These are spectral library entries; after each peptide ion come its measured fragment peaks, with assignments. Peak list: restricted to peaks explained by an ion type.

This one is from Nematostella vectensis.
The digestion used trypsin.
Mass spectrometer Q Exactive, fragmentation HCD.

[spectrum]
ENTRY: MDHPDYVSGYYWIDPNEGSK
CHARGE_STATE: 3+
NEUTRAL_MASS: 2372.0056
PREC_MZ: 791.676
Peak	mz	Intensity	label
1	212.103	5.3	int. PN
2	291.166	8.8	y(3)
3	316.155	4.7	y(6)++
4	322.154	6.1	int. YW-CO
5	341.145	6.6	int. PNE
6	350.149	8.2	int. YW
7	384.132	7.3	b(3)
8	420.209	5.7	y(4)
9	534.252	6.4	y(5)
10	613.294	6.3	y(6)-H2O
11	614.283	5.7	y(6)-NH3
12	631.304	100.0	y(6)
13	728.316	4.6	y(7)-H2O
14	746.330	43.8	y(7)
15	759.270	7.5	b(6)
16	858.341	12.4	b(7)
17	859.419	34.4	y(8)
18	945.378	5.2	b(8)
19	984.391	5.4	b(9)-H2O
20	1002.394	12.4	b(9)
21	1045.497	22.7	y(9)
22	1137.463	8.2	a(10)
23	1165.457	29.0	b(10)
24	1208.543	11.2	y(10)
25	1328.523	27.0	b(11)
26	1514.597	4.9	b(12)
Posterior probability: 99%

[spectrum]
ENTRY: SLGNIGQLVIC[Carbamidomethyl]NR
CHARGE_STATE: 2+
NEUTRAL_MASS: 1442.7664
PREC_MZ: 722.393
Peak	mz	Intensity	label
1	101.071	21.0	immonium Q
2	173.129	51.3	a(2)
3	175.119	38.6	y(1)
4	201.123	98.3	b(2)
5	372.186	36.9	b(4)
6	449.194	32.8	y(3)
7	562.277	44.6	y(4)
8	622.329	49.1	y(11)++
9	661.343	33.6	y(5)
10	774.434	33.5	y(6)
11	902.484	24.1	y(7)
12	959.509	100.0	y(8)
13	1243.655	49.0	y(11)
Posterior probability: 99%